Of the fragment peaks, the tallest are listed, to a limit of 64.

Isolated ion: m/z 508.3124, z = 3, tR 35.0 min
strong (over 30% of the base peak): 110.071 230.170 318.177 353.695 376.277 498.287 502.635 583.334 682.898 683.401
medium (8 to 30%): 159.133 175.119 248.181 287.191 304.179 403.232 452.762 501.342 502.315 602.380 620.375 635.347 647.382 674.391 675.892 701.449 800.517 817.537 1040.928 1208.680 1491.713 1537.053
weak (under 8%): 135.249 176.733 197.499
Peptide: [TMT6plex]-GPNHAVVSRK[TMT6plex]
Assignment confidence: 99%
PTMs: a TMT 6/10/11-plex tag on the N-terminus and a TMT 6/10/11-plex tag on K10
Elemental formula: C61[13C]8H117N19[15N]2O17
Monoisotopic mass: 1521.9145 Da
Precursor error: +0.5 ppm
Bonds covered: 7 of 9
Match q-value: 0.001
From protein: Serotransferrin (TF, Q29443)
Position in protein: 608-617
Precursor neutral mass: 1521.915 Da
Fragment assignments: 110.071 (immonium H) | 230.170 (cleaved tag) | 287.191 (b1) | 318.177 (b4²⁺) | 353.695 (b5²⁺) | 376.277 (y1) | 403.232 (b6²⁺) | 452.762 (b7²⁺) | 498.287 (b3) | 502.315 (prec-H2O³⁺) | 502.635 (prec-NH3³⁺) | 602.380 (y3-NH3) | 635.347 (b4) | 701.449 (y4-NH3) | 800.517 (y5-NH3) | 817.537 (y5)

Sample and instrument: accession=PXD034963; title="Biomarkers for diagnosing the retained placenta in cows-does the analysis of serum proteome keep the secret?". The sample is from Bos taurus. Experimental condition: material: serum; time: 12-24 h after calving; mixed groups: retained placenta and physiologic puerperium samples plus pooled internal standard. Proteins were digested with trypsin. Acquired on Q Exactive.